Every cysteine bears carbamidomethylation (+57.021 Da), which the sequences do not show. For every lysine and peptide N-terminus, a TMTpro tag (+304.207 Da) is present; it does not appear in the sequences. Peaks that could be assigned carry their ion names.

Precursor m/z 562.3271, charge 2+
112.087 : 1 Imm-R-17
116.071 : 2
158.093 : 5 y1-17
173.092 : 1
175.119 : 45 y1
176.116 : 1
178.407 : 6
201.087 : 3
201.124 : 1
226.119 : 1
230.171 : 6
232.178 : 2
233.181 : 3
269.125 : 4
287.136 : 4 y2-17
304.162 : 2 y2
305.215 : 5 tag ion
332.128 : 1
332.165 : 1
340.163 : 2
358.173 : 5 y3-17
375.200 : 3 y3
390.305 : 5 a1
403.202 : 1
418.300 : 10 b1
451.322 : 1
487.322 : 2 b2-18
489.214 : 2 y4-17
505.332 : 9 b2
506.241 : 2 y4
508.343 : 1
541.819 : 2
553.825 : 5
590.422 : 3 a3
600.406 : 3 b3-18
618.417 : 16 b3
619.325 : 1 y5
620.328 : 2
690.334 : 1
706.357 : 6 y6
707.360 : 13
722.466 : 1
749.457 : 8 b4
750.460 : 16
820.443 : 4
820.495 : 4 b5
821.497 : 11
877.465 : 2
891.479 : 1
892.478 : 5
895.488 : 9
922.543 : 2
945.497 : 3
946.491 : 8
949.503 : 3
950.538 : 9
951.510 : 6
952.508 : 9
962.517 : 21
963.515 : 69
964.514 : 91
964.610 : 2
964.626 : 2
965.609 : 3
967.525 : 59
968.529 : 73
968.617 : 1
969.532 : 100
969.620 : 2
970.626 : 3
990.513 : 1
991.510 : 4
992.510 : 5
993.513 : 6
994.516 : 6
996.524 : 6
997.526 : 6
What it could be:
1) ISIMAER	0.99
Modifications: only the fixed ones
Molecular formula: C42[13C]7H87N11[15N]2O14S
Precursor mass error: +0.4 ppm
Explained intensity: 19%
Bonds covered: 6 of 6
Protein: Leucine-rich PPR motif-containing protein, mitochondrial (LRPPRC, P42704)
Protein positions: 1237-1243
Residues the ladder does not order: none

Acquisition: This one is from Homo sapiens. Conditions of this sample: strain: HCT116; material: cell lysate; extract: soluble fraction after 48-58 °C heat gradient; multiplexed treatments: water control, O-acetyl-ADP-ribose, ADP-ribose, nicotinamide, NAD, AMP (1 mM each). Peptides were produced with trypsin as the protease. Acquisition: HCD on Orbitrap Fusion Lumos.